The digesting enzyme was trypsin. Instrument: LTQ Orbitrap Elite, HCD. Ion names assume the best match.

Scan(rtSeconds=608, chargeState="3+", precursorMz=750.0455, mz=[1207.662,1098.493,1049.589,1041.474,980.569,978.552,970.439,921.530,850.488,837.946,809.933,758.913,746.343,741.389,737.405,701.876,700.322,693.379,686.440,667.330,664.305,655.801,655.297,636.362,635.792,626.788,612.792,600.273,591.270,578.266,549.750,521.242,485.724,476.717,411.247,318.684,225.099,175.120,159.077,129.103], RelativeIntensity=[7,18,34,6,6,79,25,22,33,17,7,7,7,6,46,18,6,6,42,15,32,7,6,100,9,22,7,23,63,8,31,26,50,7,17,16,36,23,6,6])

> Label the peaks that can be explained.
internal-AS = 159.077 | y1 = 175.120 | b2 = 225.099 | y5²⁺ = 318.684 | y3 = 411.247 | b9-H2O²⁺ = 476.717 | b9²⁺ = 485.724 | b10²⁺ = 521.242 | b11²⁺ = 549.750 | b12-H2O²⁺ = 591.270 | b12²⁺ = 600.273 | b13-H2O²⁺ = 626.788 | b13²⁺ = 635.792 | y5 = 636.362 | b14-H2O²⁺ = 655.297 | b14-H2O²⁺+i = 655.801 | b14²⁺ = 664.305 | b6 = 667.330 | y6 = 737.405 | y7 = 850.488 | y8 = 921.530 | b9 = 970.439 | y9 = 978.552 | b10 = 1041.474 | y10 = 1049.589 | b11 = 1098.493 | y12 = 1207.662

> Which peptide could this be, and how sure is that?
SHSRQASTDAGTAGALTPQHVR
Match probability: 99%